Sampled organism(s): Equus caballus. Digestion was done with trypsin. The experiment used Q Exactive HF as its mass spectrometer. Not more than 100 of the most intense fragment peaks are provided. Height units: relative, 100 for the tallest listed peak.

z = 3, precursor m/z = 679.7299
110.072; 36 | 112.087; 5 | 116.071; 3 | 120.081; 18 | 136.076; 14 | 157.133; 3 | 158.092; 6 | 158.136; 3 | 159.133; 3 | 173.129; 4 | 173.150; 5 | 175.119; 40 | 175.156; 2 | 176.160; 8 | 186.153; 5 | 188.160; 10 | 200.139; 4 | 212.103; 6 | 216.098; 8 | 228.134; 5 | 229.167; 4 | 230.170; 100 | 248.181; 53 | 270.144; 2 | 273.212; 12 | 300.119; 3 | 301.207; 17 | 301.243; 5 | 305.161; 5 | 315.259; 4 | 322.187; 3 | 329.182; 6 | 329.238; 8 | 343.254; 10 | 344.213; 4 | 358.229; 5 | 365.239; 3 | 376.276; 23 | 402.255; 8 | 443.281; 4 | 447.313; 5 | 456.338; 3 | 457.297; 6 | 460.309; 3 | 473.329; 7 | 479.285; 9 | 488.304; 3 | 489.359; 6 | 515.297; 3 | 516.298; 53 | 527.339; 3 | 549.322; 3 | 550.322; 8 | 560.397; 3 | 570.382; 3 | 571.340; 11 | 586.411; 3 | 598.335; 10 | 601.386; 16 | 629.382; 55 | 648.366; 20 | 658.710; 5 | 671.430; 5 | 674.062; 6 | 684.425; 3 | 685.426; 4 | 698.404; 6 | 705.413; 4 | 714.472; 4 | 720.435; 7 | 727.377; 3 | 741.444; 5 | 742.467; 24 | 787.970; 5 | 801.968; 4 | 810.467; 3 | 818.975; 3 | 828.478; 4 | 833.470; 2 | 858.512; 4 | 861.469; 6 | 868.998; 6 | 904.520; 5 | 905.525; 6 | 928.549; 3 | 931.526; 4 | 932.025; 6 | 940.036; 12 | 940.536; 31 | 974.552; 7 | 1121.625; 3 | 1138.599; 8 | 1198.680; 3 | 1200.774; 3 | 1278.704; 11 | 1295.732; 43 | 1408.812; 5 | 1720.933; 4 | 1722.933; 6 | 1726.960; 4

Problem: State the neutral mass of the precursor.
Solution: Computed: 2036.168 Da. Method: (m/z − 1.00728) × 3.

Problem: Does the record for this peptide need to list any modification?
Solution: Yes, the peptide has a TMT 6/10/11-plex tag on the N-terminus and a TMT 6/10/11-plex tag on K8.

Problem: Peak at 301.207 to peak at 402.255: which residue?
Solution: gap=101.048; residue=threonine (T); residue mass=101.048

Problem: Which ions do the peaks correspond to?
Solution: 112.09: immonium R-NH3; 120.08: immonium F; 136.08: immonium Y; 158.09: y1-NH3; 175.12: y1; 230.17: tag ion; 273.21: a1; 301.21: b1; 305.16: y2-NH3; 322.19: y2; 329.18: internal TNL; 402.26: b2; 488.30: a3; 516.30: b3; 598.34: y4; 601.39: a4; 629.38: b4; 648.37: y8++; 674.06: parent-NH3+++; 698.40: internal PNK[TMT6plex]E; 714.47: a5; 720.44: b9++; 727.38: y5; 742.47: b5; 801.97: b10++; 858.51: b11++; 861.47: internal PNK[TMT6plex]EY; 869.00: y12++; 974.55: internal PNK[TMT6plex]EYL; 1198.68: y7; 1278.70: y8-NH3; 1295.73: y8; 1408.81: y9

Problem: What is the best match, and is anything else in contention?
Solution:
  [TMT6plex]-ATNLIPNK[TMT6plex]EYLFR | 99%

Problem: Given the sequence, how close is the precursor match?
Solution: The calculated m/z is 679.7348, so the error is -7.1 ppm.

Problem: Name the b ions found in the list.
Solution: b1, b2, b3, b4, b5, b9, b10 and b11.